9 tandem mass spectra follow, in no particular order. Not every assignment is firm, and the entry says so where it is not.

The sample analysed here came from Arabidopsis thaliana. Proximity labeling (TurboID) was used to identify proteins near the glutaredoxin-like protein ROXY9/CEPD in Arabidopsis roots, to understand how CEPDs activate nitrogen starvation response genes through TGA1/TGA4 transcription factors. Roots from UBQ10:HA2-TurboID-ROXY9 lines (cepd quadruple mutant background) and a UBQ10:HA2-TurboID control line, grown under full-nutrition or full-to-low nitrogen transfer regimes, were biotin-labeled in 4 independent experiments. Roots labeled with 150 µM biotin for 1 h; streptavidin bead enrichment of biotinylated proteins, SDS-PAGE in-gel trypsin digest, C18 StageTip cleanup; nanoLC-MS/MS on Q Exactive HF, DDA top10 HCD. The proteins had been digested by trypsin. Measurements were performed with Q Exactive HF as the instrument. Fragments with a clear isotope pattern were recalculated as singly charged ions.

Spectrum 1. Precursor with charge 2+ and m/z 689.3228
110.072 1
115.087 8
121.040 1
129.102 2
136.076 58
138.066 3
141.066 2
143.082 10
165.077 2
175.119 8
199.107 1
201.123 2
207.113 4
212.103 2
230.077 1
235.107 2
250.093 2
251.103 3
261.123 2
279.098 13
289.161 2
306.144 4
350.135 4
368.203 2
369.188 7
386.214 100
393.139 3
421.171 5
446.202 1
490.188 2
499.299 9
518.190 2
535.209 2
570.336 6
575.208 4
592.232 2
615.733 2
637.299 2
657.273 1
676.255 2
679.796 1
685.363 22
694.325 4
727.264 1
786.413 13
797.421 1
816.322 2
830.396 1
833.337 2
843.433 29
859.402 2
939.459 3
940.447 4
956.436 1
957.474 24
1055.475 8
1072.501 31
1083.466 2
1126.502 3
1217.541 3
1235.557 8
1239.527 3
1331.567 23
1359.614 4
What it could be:
1) AAYDNGTS(+27.99)AIPNR (fairly confident)
Order taken from the database: none
Fragment matches:
115.087: a2
136.076: immonium Y
143.082: b2
175.119: y1
207.113: AY-CO internal
212.103: PN internal
230.077: DN internal
235.107: AY internal
251.103: YD-CO internal
279.098: YD internal
289.161: y2
306.144: b3
350.135: AYD internal
368.203: y3-H2O
369.188: y3-NH3
386.214: y3
393.139: YDN internal
421.171: b4
499.299: y4
518.190: b5-NH3
535.209: b5
570.336: y5
575.208: b6-NH3
592.232: b6
676.255: b7-NH3
685.363: y6
786.413: y7
843.433: y8
939.459: y9-H2O
940.447: y9-NH3
957.474: y9
1055.475: y10-NH3
1072.501: y10
1235.557: y11

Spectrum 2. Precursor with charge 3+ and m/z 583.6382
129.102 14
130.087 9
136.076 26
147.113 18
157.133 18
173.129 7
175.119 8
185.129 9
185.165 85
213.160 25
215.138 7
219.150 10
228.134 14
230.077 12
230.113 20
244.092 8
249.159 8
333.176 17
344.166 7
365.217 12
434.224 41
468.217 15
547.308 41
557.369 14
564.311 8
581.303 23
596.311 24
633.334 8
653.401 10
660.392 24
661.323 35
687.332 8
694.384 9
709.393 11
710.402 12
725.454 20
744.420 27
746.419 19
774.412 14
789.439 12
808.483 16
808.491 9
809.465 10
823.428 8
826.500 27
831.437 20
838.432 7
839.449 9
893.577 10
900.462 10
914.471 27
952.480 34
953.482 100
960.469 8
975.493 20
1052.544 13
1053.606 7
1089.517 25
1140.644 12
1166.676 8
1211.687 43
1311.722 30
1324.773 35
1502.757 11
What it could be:
1) FVREELGT(+27.99)ELLTGEK (fairly confident)
Order taken from the database: F1-V2, R3-E5, G13-E14
Fragment matches:
129.102: y1-H2O
130.087: y1-NH3
147.113: y1
219.150: a2
333.176: y3
434.224: y4
547.308: y5
633.334: a5
660.392: y6
661.323: b5
746.419: a6
774.412: b6
789.439: y7
831.437: b7
900.462: y8-H2O
960.469: b8
975.493: y9
1089.517: b9
1502.757: y13

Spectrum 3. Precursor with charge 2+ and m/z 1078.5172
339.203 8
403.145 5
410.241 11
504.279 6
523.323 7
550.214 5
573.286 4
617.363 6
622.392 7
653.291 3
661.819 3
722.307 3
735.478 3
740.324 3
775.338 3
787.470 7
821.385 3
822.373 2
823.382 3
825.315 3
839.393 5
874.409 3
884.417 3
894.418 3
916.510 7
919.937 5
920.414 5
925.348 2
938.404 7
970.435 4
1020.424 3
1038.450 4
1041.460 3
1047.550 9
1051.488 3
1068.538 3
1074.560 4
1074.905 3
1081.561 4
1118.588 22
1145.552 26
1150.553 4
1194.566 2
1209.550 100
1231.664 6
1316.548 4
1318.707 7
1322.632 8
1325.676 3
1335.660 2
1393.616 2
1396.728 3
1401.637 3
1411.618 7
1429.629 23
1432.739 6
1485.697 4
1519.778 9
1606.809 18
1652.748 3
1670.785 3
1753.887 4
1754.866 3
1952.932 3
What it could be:
1) N(+0.98)SEAFSSNSIAMEGILSELR (fairly confident)
Order taken from the database: N1-A4, G14-I15, S17-R20
Fragment matches:
403.145: b4
504.279: y4
550.214: b5
617.363: y5
787.470: y7
916.510: y8
925.348: b9
1020.424: b10-H2O
1047.550: y9
1118.588: y10
1231.664: y11
1318.707: y12
1432.739: y13
1519.778: y14
1606.809: y15
1652.748: b16
1753.887: y16

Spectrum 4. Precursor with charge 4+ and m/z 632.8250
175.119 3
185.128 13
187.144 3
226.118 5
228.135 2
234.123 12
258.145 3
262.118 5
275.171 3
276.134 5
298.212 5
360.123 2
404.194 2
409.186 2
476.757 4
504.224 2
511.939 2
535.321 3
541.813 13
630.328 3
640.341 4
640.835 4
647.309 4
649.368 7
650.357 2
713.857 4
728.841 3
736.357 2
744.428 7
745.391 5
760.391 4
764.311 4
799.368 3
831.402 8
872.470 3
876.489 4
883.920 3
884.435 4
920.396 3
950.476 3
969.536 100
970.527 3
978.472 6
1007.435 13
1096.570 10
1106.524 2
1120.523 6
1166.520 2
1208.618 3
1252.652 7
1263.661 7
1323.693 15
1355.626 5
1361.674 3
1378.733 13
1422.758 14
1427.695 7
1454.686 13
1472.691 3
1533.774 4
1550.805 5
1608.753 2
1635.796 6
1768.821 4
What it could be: not identified

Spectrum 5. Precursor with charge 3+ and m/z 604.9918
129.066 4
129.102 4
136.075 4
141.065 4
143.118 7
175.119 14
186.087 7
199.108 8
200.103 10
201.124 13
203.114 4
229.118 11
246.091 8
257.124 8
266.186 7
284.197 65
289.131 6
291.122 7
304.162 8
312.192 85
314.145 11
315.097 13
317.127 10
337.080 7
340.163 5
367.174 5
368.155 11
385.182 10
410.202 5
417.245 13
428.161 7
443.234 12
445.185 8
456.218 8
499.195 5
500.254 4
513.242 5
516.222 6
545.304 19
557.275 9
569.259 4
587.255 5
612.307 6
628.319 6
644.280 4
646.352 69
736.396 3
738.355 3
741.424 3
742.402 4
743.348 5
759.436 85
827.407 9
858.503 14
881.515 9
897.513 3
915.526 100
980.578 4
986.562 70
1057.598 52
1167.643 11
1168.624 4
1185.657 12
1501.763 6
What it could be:
1) (+27.99)-IGIMGGAQAAGVLTQIER (fairly confident)
Order taken from the database: I1-G2
Fragment matches:
129.066: GA internal
175.119: y1
186.087: GGA internal
199.108: b2
200.103: AQ internal
246.091: MGG internal
257.124: GAQ internal
284.197: a3
304.162: y2
312.192: b3
314.145: GGAQ internal
317.127: MGGA internal
417.245: y3
443.234: b4
500.254: b5
545.304: y4
557.275: b6
646.352: y5
738.355: b8-H2O
741.424: y6-H2O
742.402: y6-NH3
759.436: y6
827.407: b9
858.503: y7
897.513: y8-H2O
915.526: y8
986.562: y9
1057.598: y10
1167.643: y11-H2O
1168.624: y11-NH3
1185.657: y11

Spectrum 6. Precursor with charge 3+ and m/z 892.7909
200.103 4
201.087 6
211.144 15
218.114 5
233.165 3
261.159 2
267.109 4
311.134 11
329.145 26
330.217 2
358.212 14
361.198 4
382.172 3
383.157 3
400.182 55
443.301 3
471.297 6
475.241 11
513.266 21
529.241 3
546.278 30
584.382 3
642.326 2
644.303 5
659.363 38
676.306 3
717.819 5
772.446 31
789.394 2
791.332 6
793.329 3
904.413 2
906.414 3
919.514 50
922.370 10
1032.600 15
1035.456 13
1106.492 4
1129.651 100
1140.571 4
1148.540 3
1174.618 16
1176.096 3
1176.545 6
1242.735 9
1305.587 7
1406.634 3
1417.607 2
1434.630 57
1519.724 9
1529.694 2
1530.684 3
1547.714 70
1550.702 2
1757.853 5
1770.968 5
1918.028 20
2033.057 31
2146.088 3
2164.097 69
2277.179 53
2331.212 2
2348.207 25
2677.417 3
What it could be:
1) (+27.99)-TAQALMDFNREELPLFILANWR (leaning)
2) T(+27.99)AQALMDFNREELPLFILANWR (doubtful)
Fragment matches, assuming the first:
200.103: AQ internal
201.087: b2
211.144: LP internal
233.165: LF-CO internal
261.159: LF internal
311.134: b3-H2O
329.145: b3
358.212: PLF internal
361.198: y2
382.172: b4-H2O
383.157: b4-NH3
400.182: b4
471.297: LPLF internal
475.241: y3
513.266: b5
546.278: y4
584.382: PLFIL internal
644.303: b6
659.363: y5
717.819: b12 2+
772.446: y6
919.514: y7
1032.600: y8
1129.651: y9
1174.618: y19 2+
1176.545: b10
1242.735: y10
1305.587: b11
1406.634: a12
1417.607: b12-NH3
1434.630: b12
1519.724: a13
1529.694: b13-H2O
1530.684: b13-NH3
1547.714: b13
1757.853: b15
1770.968: y14
1918.028: y15
2033.057: y16
2146.088: y17-H2O
2164.097: y17
2277.179: y18
2331.212: y19-NH3
2348.207: y19

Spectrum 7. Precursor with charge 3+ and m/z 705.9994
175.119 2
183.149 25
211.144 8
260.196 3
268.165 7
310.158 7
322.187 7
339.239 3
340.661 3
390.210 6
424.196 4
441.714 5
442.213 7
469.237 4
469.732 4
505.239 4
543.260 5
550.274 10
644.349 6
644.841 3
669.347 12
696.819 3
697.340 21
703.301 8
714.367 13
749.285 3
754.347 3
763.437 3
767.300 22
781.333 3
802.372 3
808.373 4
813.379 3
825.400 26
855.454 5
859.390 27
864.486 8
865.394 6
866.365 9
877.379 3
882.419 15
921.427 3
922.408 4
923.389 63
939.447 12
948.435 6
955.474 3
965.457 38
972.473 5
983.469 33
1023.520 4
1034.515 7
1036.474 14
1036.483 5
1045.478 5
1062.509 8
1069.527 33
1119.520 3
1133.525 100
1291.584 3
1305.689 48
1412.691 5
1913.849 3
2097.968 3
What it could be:
1) AIHGGNFQGTPIGVS(+27.99)M(+15.99)DNTR (fairly confident)
Order taken from the database: A1-H3, G4-N6, S15-M16, N18-T19
Fragment matches:
175.119: y1
183.149: PI-CO internal
211.144: PI internal
268.165: PIG internal
322.187: b3
340.661: b7-NH3 2+
390.210: y3
441.714: b9 2+
505.239: y4
550.274: b6
669.347: a7
697.340: b7
703.301: y6-CH4SO
749.285: y6-H2O
767.300: y6
802.372: y7-CH4SO
808.373: b8-NH3
825.400: b8
859.390: y8-CH4SO
865.394: b9-NH3
866.365: y7
882.419: b9
923.389: y8
955.474: a10
965.457: b10-H2O
972.473: y9-CH4SO
983.469: b10
1036.474: y9
1062.509: b11-H2O
1069.527: y10-CH4SO
1133.525: y10
1291.584: y12
1913.849: y18-H2O

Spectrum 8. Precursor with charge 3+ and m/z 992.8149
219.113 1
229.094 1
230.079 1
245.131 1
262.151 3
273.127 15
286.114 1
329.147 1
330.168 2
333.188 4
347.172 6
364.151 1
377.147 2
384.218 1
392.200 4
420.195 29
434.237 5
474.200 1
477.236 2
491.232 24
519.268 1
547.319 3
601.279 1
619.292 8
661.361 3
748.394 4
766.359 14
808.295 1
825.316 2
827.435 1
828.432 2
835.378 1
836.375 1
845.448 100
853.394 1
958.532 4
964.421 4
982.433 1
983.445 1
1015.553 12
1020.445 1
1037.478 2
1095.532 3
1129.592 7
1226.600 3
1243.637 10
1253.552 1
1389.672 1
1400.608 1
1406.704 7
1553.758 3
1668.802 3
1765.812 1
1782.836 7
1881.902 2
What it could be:
1) (+27.99)-LMFAQFSELVNDFYNNGLPSNLTASR (fairly confident)
Order taken from the database: L1-M2, S25-R26
Fragment matches:
219.113: FA internal
229.094: NN internal
230.079: ND internal
245.131: a2
262.151: y2
273.127: b2
286.114: NNG internal
329.147: VND internal
330.168: SEL internal
333.188: y3
347.172: FAQ internal
364.151: FSE internal
377.147: NDF internal
392.200: a3
420.195: b3
434.237: y4
477.236: FSEL internal
491.232: b4
547.319: y5
601.279: b5-H2O
619.292: b5
661.361: y6
748.394: y7
766.359: b6
827.435: y8-H2O
835.378: b7-H2O
845.448: y8
853.394: b7
958.532: y9
964.421: b8-H2O
982.433: b8
983.445: b8 iso1
1015.553: y10
1129.592: y11
1243.637: y12
1389.672: y13-NH3
1406.704: y13
1553.758: y14
1668.802: y15
1765.812: y16-NH3
1782.836: y16
1881.902: y17

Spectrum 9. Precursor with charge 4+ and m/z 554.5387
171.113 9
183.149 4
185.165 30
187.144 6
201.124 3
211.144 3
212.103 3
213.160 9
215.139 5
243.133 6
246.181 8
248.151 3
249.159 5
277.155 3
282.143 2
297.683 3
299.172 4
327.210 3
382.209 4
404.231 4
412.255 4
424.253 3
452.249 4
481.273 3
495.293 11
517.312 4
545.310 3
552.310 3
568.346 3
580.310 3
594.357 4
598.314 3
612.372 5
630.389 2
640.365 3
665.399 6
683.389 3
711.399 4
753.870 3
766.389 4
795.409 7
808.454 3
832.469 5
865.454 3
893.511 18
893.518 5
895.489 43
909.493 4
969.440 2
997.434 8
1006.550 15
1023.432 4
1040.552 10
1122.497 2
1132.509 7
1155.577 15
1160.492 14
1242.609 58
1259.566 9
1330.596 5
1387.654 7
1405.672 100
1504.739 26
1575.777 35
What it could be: no peptide assigned